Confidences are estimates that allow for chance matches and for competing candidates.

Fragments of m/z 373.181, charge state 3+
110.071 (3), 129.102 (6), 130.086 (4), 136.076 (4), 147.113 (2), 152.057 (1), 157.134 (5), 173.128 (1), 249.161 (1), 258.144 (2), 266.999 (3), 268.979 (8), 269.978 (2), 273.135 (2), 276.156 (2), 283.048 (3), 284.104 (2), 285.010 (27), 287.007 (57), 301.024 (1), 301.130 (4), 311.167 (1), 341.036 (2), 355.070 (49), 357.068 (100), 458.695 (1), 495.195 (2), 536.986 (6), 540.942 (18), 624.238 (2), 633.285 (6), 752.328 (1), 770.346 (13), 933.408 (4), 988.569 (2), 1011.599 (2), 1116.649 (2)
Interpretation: ALYHNNEEK
Probability: 0.90
Modified residues: none
Molecular formula: C48H72N14O17
Backbone bonds with an ion: 5 of 8
Protein match: SPRY domain-containing protein 7 (SPRYD7, Q5W111)
Residues: 107-115
Order not shown by the fragments: A1-L2, N5-E7
Marked peaks: imm(H) (110.071); y1-H2O+ (129.102); y1-NH3+ (130.086); imm(Y) (136.076); y1+ (147.113); a2+ (157.134); y2-H2O+ (258.144); y2+ (276.156); y7-NH3++ (458.695); y5+ (633.285); y6-H2O+ (752.328); y6+ (770.346); y7+ (933.408)

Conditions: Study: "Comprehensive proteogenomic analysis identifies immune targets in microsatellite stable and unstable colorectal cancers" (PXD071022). Species of origin: Homo sapiens. Sample details: material: primary tumor tissue (sigmoid colon); clinical group: colon adenocarcinoma; extract: HLA class I peptides (W6/32 immunoprecipitation). Proteolytic digestion was not part of the sample preparation. MS instrument: Orbitrap Ascend.